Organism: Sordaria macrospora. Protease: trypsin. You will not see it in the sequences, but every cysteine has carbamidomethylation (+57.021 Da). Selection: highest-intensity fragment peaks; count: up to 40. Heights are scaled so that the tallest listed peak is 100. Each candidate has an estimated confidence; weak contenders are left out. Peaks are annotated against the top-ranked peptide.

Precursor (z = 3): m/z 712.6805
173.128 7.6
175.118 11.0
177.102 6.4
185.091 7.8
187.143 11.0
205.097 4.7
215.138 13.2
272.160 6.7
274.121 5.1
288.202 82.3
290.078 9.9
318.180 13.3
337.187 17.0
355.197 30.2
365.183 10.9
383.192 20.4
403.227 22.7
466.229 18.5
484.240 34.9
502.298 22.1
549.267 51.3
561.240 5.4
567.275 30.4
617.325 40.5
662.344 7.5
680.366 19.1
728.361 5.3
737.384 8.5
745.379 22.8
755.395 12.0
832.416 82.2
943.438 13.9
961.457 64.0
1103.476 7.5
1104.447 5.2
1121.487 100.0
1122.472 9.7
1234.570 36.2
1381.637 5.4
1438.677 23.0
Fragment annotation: y1 +R = 175.12, y2 +L = 288.20, y3 +D = 403.23, y4 +V = 502.30, y5 +D = 617.33, y6 +Q = 745.38, y7 +S = 832.42, y8 +E = 961.46, y9 +C = 1121.49, y9^2 = 561.24, y10 +I = 1234.57, y11 +F = 1381.64, y12 +G = 1438.68, b4 = 383.19, b5 +T = 484.24, b8 +TIG = 755.40, y6-NH3 = 728.36, y8-H2O = 943.44, y9-H2O = 1103.48, b4-H2O = 365.18, b5-H2O = 466.23, b6-H2O = 567.28, b7-H2O = 680.37, b8-H2O = 737.38, a4 = 355.20, int. GF-CO = 177.10, int. LT-CO = 187.14, int. GF = 205.10, int. LT = 215.14, int. ASL = 272.16, int. IC = 274.12, int. CE = 290.08, int. IGF = 318.18
Top candidate: [Gln->pyro-Glu]-QASLTTIGFICESQDVDLR
Reliability: confident
PTMs: cyclisation to pyroglutamate on the N-terminus
Formula: C91H146N24O33S
Calculated monoisotopic mass: 2135.0205 Da
Precursor mass error: -0.4 ppm
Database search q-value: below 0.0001
Protein: Importin-95 (SMACR_05454, A0A8S8ZI08)
Residues: 152-170
Species: Sordaria macrospora
Order not fixed by the main ion series: Q1-L4, T6-I7